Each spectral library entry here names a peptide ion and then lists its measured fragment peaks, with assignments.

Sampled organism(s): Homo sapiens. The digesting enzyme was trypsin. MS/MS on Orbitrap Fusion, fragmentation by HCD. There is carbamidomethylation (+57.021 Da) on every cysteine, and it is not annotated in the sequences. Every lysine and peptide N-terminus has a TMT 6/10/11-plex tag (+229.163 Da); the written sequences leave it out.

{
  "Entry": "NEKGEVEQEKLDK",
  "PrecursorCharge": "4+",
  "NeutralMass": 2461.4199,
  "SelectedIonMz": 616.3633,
  "MZ": [769.107,768.774,230.170,376.276,696.392,612.111,745.095,612.361,607.888,508.793,1075.598,611.861,622.847,751.400,481.326,1074.589,723.935,702.395,609.879,173.458,607.350,763.101,620.353,604.389,664.063,491.304,594.874,598.842,558.328,674.398,538.343,473.257,768.439,458.282,677.423,816.966,707.081,607.393,658.050,686.880,489.360,173.150,359.213,774.502,966.529,598.593,716.891,175.119,1073.584,594.378,875.544,154.090,602.351,605.108,779.108,415.762,494.795,248.181,344.214,965.521,739.422,598.346,618.405,586.381],
  "abundance": [1.00,0.51,0.34,0.28,0.26,0.21,0.19,0.19,0.18,0.15,0.14,0.14,0.11,0.10,0.10,0.10,0.09,0.09,0.09,0.09,0.09,0.08,0.08,0.08,0.08,0.07,0.07,0.06,0.06,0.06,0.06,0.06,0.05,0.05,0.05,0.05,0.05,0.05,0.05,0.04,0.04,0.04,0.04,0.04,0.04,0.04,0.04,0.04,0.04,0.04,0.04,0.04,0.03,0.03,0.03,0.03,0.03,0.03,0.03,0.03,0.03,0.03,0.03,0.03],
  "ion": ["","","whole tag","y1","b12+++","precursor-NH3++++","","precursor-NH3++++ isotope","","b5++","","precursor-H2O++++","b7++","b9++","y4++","","y8++","","y6++","","","","b10+++","y3","y11+++","y2","","","b6++","y7++","","b2","","","","y10++","y12+++","","b11+++","b8++","","","","","","","","","","","","","","","","b3++","","","b1","","","","","y3-H2O"]
}
Chance of being right: 0.99

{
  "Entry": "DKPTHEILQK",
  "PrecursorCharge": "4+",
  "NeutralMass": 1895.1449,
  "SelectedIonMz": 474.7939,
  "MZ": [583.832,519.311,389.557,504.334,617.419,450.781,376.275,337.211,346.543,110.071,487.307,505.313,380.225,730.504,230.170,569.835,640.375,417.920,441.776,427.252,102.055,301.156,601.306,173.456,436.783,486.325,351.731,428.767,450.280,120.081,583.333,389.222,340.539,345.198,518.811,215.139,510.304,244.157,600.393,411.917,859.548,580.348,470.538,331.208,470.291,497.295,626.378,582.382,346.209,252.671,248.180,199.181,676.356,561.815,575.373,616.414,197.129,331.866,464.948,322.536,900.557,309.212,696.916,503.331],
  "abundance": [1.00,0.97,0.92,0.92,0.89,0.76,0.55,0.44,0.41,0.35,0.29,0.27,0.22,0.21,0.19,0.19,0.18,0.16,0.16,0.15,0.12,0.12,0.11,0.11,0.10,0.08,0.08,0.08,0.08,0.07,0.07,0.07,0.07,0.07,0.07,0.07,0.06,0.06,0.06,0.06,0.06,0.05,0.05,0.05,0.05,0.05,0.05,0.04,0.04,0.04,0.04,0.04,0.04,0.04,0.04,0.03,0.03,0.03,0.03,0.03,0.03,0.03,0.03,0.03],
  "ion": ["b6++","b5++","b6+++","y2","y3","b4++","y1","","b5+++","immonium H","y2-NH3","","","y4","whole tag","","b7++","","b4-H2O++","b7+++","immonium E","","","","","y2-H2O","b2++","","","","","","","b1","","","b5-H2O++","y2-NH3++","y3-NH3","","y5","","precursor-NH3++++","","precursor-H2O++++","","","","","y2++","","","","","","","","","b8+++","","b4","y3++","b8++",""]
}
Chance of being right: 0.99